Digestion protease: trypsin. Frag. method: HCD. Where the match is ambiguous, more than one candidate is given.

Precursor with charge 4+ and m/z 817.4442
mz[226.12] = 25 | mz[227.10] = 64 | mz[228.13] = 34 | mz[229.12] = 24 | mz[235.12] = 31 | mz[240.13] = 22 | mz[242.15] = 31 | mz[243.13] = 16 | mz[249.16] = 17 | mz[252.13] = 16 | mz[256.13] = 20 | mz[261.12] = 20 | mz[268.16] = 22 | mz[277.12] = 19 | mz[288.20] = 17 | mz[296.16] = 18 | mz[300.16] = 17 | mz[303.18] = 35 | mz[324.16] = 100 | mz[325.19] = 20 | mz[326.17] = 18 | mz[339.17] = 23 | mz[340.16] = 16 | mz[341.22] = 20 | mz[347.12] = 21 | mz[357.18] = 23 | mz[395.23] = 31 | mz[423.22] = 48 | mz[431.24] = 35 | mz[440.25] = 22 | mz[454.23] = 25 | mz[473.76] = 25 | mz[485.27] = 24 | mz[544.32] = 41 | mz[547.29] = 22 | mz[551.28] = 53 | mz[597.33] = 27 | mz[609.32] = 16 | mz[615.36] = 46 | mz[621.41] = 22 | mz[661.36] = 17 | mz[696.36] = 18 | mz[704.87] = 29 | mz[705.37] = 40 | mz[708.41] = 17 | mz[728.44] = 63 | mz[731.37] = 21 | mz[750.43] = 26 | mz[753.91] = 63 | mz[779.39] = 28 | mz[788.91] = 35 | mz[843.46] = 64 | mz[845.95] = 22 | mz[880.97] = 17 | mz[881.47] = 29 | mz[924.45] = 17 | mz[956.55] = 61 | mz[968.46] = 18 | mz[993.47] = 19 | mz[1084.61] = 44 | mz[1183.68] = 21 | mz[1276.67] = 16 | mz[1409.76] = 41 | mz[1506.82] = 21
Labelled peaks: {"internal-PPE": 324.16, "y7": 843.46, "y13 2+": 753.91, "y6": 728.44, "y8": 956.55, "internal-PPEVQ": 551.28, "y5": 615.36, "y9": 1084.61, "y12": 1409.76, "y4": 544.32, "b13 2+ isotope": 705.37, "b15 2+": 788.91, "y2": 303.18, "y3": 431.24, "internal-LAG": 242.15, "b17 2+ isotope": 881.47, "b13 2+": 704.87, "internal-PEVQ": 454.23, "b9 2+": 473.76, "b5": 485.27, "internal-EVQ-H2O": 339.17, "internal-EVQ": 357.18, "b10 2+": 547.29, "y10": 1183.68, "y13": 1506.82, "internal-PNL": 325.19, "internal-SPA": 256.13, "internal-VQI": 341.22, "internal-PEV": 326.17, "b7": 696.36, "internal-DIA": 300.16, "b12 2+": 661.36, "b17 2+": 880.97, "internal-PNLHF": 609.32}
Best hit: KLAGDPNLHFVESPALAPPEVQIDIALQQR
P(correct): 0.50
Other contenders: KLAGDPNLHFVESPALAPPEVQIDLALQQR (confidence 0.50)
Measured neutral mass: 3265.748 Da